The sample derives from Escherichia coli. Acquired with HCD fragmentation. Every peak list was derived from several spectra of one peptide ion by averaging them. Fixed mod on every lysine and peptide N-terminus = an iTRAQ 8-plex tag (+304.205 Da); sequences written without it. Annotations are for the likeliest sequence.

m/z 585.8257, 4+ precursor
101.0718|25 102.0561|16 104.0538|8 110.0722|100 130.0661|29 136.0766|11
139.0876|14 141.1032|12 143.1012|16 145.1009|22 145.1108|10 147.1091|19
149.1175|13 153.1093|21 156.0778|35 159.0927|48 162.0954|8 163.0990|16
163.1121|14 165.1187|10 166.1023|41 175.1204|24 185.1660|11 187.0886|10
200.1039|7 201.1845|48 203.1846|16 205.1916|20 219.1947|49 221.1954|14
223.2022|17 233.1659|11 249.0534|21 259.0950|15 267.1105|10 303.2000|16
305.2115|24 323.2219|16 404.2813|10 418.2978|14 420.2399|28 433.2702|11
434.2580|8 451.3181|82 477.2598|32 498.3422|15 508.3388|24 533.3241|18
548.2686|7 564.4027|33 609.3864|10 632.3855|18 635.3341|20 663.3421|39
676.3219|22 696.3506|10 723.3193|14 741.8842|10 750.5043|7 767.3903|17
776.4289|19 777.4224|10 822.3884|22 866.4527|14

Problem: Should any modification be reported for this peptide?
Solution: No modifications to list.

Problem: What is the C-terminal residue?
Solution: Lysine, symbol K.

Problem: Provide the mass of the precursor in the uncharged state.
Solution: It comes to 2339.274 Da, via (m/z − 1.00728) × 4.

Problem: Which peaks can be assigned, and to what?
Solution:
immonium H: 110.07
y1: 451.32
immonium W: 159.09
b3: 663.34
y2: 564.40
b2: 477.26
b1: 420.24
immonium Q: 101.07
tag ion: 305.21
b4: 776.43
immonium E: 102.06
b4 13C: 777.42
y4: 750.50

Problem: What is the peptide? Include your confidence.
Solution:
1. DGWLFTAEHTQSVLK (99%)

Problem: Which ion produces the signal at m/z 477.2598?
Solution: The signal at m/z 477.2598 is annotated b2: the first 2 residues (DG), charge 1+.